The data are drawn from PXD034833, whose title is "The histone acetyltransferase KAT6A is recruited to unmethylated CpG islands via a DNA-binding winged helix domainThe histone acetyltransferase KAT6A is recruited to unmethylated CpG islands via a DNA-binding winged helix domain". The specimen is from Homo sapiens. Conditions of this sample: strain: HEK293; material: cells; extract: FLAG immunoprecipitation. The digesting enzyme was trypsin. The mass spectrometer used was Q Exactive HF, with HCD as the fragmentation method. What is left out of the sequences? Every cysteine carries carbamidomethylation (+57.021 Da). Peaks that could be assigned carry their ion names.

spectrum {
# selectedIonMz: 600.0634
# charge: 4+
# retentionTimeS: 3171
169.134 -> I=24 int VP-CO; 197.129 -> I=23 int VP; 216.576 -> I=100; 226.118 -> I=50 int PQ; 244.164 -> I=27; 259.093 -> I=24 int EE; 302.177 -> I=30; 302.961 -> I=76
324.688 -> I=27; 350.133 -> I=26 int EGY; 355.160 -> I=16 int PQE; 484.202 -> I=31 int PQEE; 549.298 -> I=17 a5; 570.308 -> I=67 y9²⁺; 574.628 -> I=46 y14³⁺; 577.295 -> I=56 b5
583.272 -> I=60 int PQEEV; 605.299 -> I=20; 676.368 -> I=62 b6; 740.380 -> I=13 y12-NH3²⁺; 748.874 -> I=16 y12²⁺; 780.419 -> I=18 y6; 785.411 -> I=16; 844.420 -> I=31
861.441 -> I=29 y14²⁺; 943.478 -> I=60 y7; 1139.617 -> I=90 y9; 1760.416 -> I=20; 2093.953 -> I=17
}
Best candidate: VKEGYVPQEEVPVYENKYVK [90%]
Elemental formula: C111H169N25O34
Monoisotopic mass: 2396.2264 Da
Intensity explained: 67%
From protein: Partner of Y14 and mago (PYM1, Q9BRP8)
Protein positions: 32-51
Precursor neutral mass: 2396.224 Da